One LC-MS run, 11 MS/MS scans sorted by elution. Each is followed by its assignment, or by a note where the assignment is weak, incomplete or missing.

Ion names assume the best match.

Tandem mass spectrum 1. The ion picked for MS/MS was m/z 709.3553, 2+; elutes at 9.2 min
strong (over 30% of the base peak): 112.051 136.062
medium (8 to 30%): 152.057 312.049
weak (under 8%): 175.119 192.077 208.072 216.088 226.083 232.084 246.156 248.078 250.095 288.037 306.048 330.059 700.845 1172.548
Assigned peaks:
y1	175.119
y2	246.156
precursor-NH3²⁺	700.845
b10	1172.548
Candidate: RVVQEQSESEAR [60%]; else other [40%]

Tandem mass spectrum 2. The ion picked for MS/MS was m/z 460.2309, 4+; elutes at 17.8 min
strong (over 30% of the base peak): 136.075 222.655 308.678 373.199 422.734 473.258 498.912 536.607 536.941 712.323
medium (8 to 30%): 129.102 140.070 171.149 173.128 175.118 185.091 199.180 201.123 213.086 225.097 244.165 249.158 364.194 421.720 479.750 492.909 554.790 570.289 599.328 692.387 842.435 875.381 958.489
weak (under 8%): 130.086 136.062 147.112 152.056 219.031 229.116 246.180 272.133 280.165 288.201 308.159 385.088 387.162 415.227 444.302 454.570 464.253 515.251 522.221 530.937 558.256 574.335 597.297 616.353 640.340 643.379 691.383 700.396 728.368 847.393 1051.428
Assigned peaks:
imm Y	136.075
TV-CO internal	173.128
y1	175.118
TV internal	201.123
b2-H2O	213.086
y3²⁺	222.655
ID internal	229.116
DR internal	272.133
y4²⁺	280.165
b5²⁺	308.159
y5²⁺	308.678
y6-H2O²⁺	364.194
y6²⁺	373.199
DRD internal	387.162
y7²⁺	422.734
y3	444.302
y8-H2O²⁺	464.253
y8²⁺	473.258
y12³⁺	498.912
y13³⁺	536.607
y13³⁺ M+1	536.941
y9²⁺	554.790
y14³⁺	570.289
b5-H2O	597.297
y5-NH3	599.328
y5	616.353
b6-H2O	712.323
y6-NH3	728.368
b7-H2O	875.381
Candidate: ETIDRDYTVEGDLRR [99%]
Mods: none; Precursor mass error: -1.1 ppm; Taxon: Caulobacter vibrioides

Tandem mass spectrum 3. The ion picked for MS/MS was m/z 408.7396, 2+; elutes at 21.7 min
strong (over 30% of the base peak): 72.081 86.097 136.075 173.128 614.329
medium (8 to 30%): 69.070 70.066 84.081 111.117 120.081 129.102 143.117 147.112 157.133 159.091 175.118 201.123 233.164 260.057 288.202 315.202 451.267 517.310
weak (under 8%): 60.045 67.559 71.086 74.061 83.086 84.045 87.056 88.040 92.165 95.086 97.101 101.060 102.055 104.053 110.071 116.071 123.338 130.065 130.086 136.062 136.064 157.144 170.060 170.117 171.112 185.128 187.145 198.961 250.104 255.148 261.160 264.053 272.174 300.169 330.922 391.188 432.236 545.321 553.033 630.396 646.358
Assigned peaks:
imm V	72.081
imm T	74.061
imm L/I	86.097
a2	143.117
imm W	159.091
b2	171.112
y1	175.118
y3	432.236
y4	545.321
y5	646.358
Candidate: VATLAWR [55%]; else other [45%]

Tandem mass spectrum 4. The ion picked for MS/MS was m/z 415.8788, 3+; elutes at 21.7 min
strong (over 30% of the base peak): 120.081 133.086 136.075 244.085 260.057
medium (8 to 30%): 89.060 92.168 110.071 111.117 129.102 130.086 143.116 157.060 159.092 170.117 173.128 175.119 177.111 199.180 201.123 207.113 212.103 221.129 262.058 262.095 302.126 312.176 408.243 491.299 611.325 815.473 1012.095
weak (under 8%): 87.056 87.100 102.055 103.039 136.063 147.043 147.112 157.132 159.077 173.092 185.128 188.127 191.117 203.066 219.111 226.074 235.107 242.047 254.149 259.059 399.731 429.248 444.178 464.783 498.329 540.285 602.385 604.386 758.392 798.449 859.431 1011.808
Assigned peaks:
imm H	110.071
imm F	120.081
y1	175.119
b2	203.066
y2	312.176
y4	540.285
y5	611.325
y6	758.392
y7	859.431
Candidate: SDIATFAIDHR [99%]
Mods: none; Precursor mass error: -0.3 ppm; Taxon: Caulobacter vibrioides

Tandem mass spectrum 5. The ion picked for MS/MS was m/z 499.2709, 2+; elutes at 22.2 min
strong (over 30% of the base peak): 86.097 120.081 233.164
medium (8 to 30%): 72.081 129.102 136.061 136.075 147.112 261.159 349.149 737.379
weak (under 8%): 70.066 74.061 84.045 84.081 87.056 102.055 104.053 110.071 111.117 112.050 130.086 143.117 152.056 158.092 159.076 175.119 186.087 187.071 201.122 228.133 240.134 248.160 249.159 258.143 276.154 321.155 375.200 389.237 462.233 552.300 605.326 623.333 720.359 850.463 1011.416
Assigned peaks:
imm E-H2O	84.045
imm K-NH3	84.081
imm L/I	86.097
imm N	87.056
imm E	102.055
imm F	120.081
y1-H2O	129.102
y1-NH3	130.086
imm Y	136.075
y1	147.112
NA-CO internal	158.092
NA internal	186.087
LN internal	228.133
a2	233.164
y2-H2O	258.143
b2	261.159
y2	276.154
NAY internal	349.149
b3	375.200
y3	389.237
LNAY internal	462.233
y4	552.300
y5-H2O	605.326
y5	623.333
y6-NH3	720.359
y6	737.379
y7	850.463
Candidate: FLNAYIEK [99%]
Mods: none; Precursor mass error: -0.8 ppm; Taxon: Caulobacter vibrioides

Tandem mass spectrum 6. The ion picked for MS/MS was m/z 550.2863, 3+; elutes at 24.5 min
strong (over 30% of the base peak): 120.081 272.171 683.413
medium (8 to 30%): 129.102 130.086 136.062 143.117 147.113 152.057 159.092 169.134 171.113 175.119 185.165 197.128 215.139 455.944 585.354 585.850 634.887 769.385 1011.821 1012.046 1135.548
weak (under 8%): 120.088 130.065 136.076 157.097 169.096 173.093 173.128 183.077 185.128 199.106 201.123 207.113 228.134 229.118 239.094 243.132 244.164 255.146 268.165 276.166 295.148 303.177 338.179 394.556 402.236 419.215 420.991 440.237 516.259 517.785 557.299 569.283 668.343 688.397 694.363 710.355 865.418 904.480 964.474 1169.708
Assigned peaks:
imm F	120.081
y1	175.119
a2	215.139
b2	243.132
y2-NH3	255.146
y2	272.171
y5	557.299
y6-NH3	668.343
b7	865.418
b8	964.474
Candidate: LEGDRFFVQGIDPR [90%]
Mods: none; Precursor mass error: +0.1 ppm; Taxon: Caulobacter vibrioides

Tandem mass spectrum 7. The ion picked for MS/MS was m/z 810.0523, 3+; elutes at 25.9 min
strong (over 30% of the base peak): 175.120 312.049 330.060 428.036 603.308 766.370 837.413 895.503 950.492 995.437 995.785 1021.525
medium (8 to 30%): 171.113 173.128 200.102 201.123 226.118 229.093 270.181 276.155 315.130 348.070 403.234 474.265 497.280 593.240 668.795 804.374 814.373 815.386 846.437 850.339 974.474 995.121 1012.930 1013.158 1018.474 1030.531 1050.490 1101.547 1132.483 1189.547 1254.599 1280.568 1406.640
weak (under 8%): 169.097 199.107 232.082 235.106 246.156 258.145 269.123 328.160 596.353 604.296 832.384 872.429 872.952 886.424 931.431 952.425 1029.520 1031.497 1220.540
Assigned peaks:
y1	175.120
b3	200.102
b4	315.130
y3	403.234
y4	474.265
b6	593.240
y5	603.308
b14²⁺	668.795
y6	766.370
precursor-NH3³⁺	804.374
y7	837.413
y8	950.492
y9	1021.525
Candidate: AGADFMSKPTGSDAAALAYEAVER [99%]
Mods: none; Precursor mass error: -1.1 ppm; Taxon: Caulobacter vibrioides

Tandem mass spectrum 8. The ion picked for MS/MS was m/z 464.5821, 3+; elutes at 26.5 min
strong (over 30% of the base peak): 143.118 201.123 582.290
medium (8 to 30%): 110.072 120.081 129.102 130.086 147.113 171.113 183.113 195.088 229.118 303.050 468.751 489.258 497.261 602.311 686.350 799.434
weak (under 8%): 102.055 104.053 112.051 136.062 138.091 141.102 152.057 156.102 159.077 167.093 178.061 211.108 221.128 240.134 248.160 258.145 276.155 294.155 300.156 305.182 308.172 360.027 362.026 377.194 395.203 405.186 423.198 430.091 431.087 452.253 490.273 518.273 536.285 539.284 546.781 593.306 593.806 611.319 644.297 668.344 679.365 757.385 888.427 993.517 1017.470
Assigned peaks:
imm E	102.055
imm H	110.072
imm F	120.081
y1-H2O	129.102
y1-NH3	130.086
a2	143.118
y1	147.113
GT internal	159.077
GH-CO internal	167.093
b2	171.113
GH internal	195.088
EV-CO internal	201.123
EV-H2O internal	211.108
EV internal	229.118
y2	248.160
VGH internal	294.155
b3	300.156
y3	305.182
GHI internal	308.172
EVGH internal	423.198
y4	452.253
y8²⁺	468.751
y9²⁺	497.261
y5	539.284
b6	593.306
y11-H2O²⁺	602.311
y11²⁺	611.319
y6-H2O	668.344
y6	686.350
y7	799.434
y9	993.517
Candidate: GIEVGHIFSFGTK [99%]
Mods: none; Precursor mass error: -0.0 ppm; Taxon: Caulobacter vibrioides

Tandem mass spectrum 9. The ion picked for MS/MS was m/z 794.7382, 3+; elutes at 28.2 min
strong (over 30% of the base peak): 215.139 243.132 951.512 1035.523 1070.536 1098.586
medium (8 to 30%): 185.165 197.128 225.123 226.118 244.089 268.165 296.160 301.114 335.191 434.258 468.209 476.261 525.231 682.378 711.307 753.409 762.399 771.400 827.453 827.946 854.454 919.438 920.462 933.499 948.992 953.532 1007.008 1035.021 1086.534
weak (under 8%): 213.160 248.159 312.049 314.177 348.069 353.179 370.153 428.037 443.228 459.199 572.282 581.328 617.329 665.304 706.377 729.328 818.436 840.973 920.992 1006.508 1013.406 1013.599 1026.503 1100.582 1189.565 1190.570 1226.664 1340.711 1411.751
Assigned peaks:
a2	215.139
b2-H2O	225.123
b2	243.132
y2	248.159
b3-H2O	296.160
AGDG internal	301.114
b3	314.177
y3	335.191
b4-H2O	353.179
y4	434.258
b5-H2O	468.209
y9²⁺	476.261
b6-H2O	525.231
y5	581.328
PTATFV internal	617.329
y6	682.378
y13²⁺	706.377
b7-H2O	711.307
b7	729.328
y7	753.409
y14-NH3²⁺	762.399
y15-H2O²⁺	818.436
y15²⁺	827.453
y8	854.454
y9-H2O	933.499
y17²⁺	948.992
y9	951.512
y18²⁺	1006.508
y18²⁺ M+1	1007.008
y19-NH3²⁺	1026.503
y19²⁺	1035.021
y19²⁺ M+1	1035.523
y20²⁺	1070.536
y10	1098.586
y11	1226.664
y12	1340.711
y13	1411.751
Candidate: ELAGDGWLEANKFPTATFVSTK [99%]
Mods: none; Precursor mass error: +1.0 ppm; Taxon: Caulobacter vibrioides

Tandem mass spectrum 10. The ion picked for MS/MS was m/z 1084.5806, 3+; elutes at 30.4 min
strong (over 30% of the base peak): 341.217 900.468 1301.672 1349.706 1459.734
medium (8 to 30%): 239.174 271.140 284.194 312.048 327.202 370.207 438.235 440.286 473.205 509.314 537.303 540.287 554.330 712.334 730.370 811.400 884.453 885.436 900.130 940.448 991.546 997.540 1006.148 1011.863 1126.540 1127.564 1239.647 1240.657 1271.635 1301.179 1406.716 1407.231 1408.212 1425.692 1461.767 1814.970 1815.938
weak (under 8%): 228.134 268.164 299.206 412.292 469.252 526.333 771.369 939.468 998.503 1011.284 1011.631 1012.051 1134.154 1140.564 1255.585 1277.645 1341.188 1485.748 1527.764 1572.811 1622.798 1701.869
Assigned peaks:
AVG internal	228.134
GVN internal	271.140
b3	284.194
AVGV internal	327.202
b4	341.217
VGVN internal	370.207
a5	412.292
b5	440.286
PPYD internal	473.205
a6	526.333
b6-NH3	537.303
b6	554.330
y13²⁺	730.370
y8	991.546
y23²⁺	1301.179
y24-NH3²⁺	1341.188
y24²⁺	1349.706
y25²⁺	1406.716
y13	1459.734
y14	1572.811
y15	1701.869
y16	1814.970
Candidate: IAVGVNPPYDLNAIIEIPQGGEPVKYEIDK [90%]
Mods: none; Precursor mass error: +2.3 ppm; Taxon: Caulobacter vibrioides

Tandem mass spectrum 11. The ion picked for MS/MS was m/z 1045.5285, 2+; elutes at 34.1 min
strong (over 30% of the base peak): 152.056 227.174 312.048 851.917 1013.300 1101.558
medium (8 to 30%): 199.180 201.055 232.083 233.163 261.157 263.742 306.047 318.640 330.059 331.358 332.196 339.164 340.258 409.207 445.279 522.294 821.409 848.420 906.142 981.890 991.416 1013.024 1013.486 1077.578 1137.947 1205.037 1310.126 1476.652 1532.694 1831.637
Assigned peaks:
a2	199.180
b2	227.174
LFA internal	332.196
b3	340.258
y3	409.207
LLFA internal	445.279
y4	522.294
y6	848.420
y9	1101.558
y14	1532.694
Candidate: LLLFAGGDSDPGVYYIFDK [90%]
Mods: none; Precursor mass error: +0.8 ppm; Taxon: Caulobacter vibrioides

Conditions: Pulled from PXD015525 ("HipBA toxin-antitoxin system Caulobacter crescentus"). Sampled organism(s): Caulobacter vibrioides NA1000. The study examines three hipBA toxin-antitoxin modules in Caulobacter crescentus and their role in antibiotic persistence and phosphorylation of aminoacyl-tRNA synthetases. These runs are an initial phosphoproteome of unstressed wild-type NA1000 in exponential growth, analysed as strong cation exchange fractions enriched for phosphopeptides. Experimental condition: strain: NA1000; material: cells; genotype: wild type; time: exponential phase; medium: PYE; extract: SCX fraction, IMAC phosphopeptide enrichment. Protease used: trypsin. Peptides were fragmented with HCD and the spectra were recorded on Q Exactive.